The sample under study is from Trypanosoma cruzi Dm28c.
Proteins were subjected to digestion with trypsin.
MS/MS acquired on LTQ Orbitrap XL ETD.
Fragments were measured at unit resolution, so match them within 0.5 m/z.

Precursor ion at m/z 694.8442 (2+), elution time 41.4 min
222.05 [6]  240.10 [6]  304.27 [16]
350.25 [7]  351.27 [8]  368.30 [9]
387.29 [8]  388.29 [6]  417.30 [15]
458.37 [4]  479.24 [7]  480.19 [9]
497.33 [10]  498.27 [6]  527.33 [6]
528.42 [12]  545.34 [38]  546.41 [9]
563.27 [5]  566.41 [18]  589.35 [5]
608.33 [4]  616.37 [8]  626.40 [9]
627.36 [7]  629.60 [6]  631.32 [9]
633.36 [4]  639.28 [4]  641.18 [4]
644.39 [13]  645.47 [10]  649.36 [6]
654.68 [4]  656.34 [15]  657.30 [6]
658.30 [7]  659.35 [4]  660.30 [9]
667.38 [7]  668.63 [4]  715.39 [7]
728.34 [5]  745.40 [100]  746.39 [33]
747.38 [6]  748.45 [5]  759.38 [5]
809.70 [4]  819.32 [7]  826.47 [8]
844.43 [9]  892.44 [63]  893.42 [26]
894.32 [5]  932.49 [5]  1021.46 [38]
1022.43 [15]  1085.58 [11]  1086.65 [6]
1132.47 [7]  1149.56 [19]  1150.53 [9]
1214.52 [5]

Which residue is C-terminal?
The residue is arginine (R).

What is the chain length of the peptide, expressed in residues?
It contains 11 residues.

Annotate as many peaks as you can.
745.40 y6, 892.44 y7, 545.34 y4, 1021.46 y8, 746.39 y6 iso1, 893.42 y7 iso1, 1149.56 y9, 566.41 y9-H2O(2+), 304.27 y2, 656.34 y5-H2O, 1022.43 y8 iso1, 417.30 y3, 644.39 b5, 528.42 y4-NH3, 1085.58 b9, 497.33 b4, 480.19 b4-NH3, 626.40 b5-H2O, 844.43 b7, 546.41 y4 iso1, 1150.53 y9 iso1, 368.30 b3, 616.37 a5, 826.47 b7-H2O, 351.27 b3-NH3, 715.39 b6, 350.25 b3-H2O, 479.24 b4-H2O, 1086.65 b9 iso1, 240.10 b2, 527.33 y4-H2O, 1214.52 b10, 728.34 y6-NH3

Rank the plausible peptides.
[-17.0265]-QKQEFAEQLER
P(correct): 0.99

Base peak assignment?
The annotation at m/z 745.40 is y6, which stands for the last 6 residues (AEQLER), charge 1+.

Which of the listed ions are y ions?
y2, y3, y4, y6, y7, y8 and y9.

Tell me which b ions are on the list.
b2, b3, b4, b5, b6, b7, b9 and b10.

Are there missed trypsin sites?
1, namely after K2.